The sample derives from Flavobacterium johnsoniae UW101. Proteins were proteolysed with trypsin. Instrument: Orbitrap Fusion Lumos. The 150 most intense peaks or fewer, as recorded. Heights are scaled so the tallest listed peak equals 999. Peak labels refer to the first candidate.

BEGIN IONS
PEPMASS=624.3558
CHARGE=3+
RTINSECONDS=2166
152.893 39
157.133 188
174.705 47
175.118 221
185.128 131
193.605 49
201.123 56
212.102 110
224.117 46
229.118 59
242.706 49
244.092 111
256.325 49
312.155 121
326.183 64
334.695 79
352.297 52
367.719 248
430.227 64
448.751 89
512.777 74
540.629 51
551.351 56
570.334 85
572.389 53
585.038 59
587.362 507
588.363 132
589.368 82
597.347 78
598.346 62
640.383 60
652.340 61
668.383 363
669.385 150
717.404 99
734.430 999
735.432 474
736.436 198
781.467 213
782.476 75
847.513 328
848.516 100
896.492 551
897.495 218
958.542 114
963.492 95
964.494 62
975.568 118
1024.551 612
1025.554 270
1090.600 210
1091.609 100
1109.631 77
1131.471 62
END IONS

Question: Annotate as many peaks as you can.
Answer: 175.118 -> y1 | 587.362 -> y5 | 734.430 -> y6 | 367.719 -> y6++ | 847.513 -> y7 | 975.568 -> y8 | 1090.600 -> y9 | 185.128 -> b2 | 597.347 -> b5 | 668.383 -> b6 | 334.695 -> b6++ | 781.467 -> b7 | 896.492 -> b8 | 448.751 -> b8++ | 1024.551 -> b9 | 512.777 -> b9++ | 570.334 -> y5-NH3 | 717.404 -> y6-NH3 | 958.542 -> y8-NH3 | 326.183 -> b6-NH3++ | 157.133 -> a2 | 201.123 -> int. LD-CO | 229.118 -> int. LD | 244.092 -> int. DQ | 588.363 -> y5 isotope | 589.368 -> y5 2nd isotope | 598.346 -> b5 isotope | 669.385 -> b6 isotope | 735.432 -> y6 isotope | 736.436 -> y6 2nd isotope | 782.476 -> b7 isotope | 848.516 -> y7 isotope | 897.495 -> b8 isotope | 1025.554 -> b9 isotope | 1091.609 -> y9 isotope

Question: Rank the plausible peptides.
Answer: AIRQQALDQIFGNLKR
Probability correct: 0.99

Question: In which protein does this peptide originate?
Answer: Uncharacterized protein with a von Willebrand factor type A (VWA) domain-like protein (Fjoh_4337, A5FBS6), residues 97 to 112.

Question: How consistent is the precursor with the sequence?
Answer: theoretical_mz=624.3585; error=-4.3 ppm.

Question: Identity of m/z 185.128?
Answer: The peak at m/z 185.128 is assigned to b2, which represents the first 2 residues (AI), charge 1+.